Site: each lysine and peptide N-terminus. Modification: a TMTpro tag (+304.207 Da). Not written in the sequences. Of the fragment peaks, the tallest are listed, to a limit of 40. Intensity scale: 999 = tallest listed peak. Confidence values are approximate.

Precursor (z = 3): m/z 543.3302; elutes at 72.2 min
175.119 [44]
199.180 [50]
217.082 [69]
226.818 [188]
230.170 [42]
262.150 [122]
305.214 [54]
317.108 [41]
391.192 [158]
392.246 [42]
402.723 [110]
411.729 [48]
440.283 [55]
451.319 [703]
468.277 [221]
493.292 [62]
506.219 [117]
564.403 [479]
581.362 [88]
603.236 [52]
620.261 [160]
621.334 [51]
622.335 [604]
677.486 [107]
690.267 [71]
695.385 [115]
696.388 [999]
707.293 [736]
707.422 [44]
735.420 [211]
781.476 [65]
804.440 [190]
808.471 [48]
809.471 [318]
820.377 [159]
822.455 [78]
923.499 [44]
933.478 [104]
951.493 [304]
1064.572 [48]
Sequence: STEISELIK
Certainty: 0.99
PTMs: only the fixed ones; Chemical formula: C60[13C]14H128N12[15N]4O23; Monoisotopic mass: 1626.9689 Da; Error: -0.1 ppm; Bonds covered: 8 of 8; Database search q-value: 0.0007; Precursor neutral mass: 1626.969 Da; Order not shown by the fragments: none
Assignments: y1 = 451.32 | y2 = 564.40 | y3 = 677.49 | b1 = 392.25 | b2 = 493.29 | b3 = 622.34 | b4 = 735.42 | b5 = 822.46 | b6 = 951.49 | b7 = 1064.57 | b5-H2O = 804.44 | b6-H2O = 933.48 | a4 = 707.42 | a6 = 923.50 | SE internal = 217.08 | intact tag = 305.21

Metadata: The protease here was trypsin. The instrument in this experiment was Orbitrap Fusion Lumos.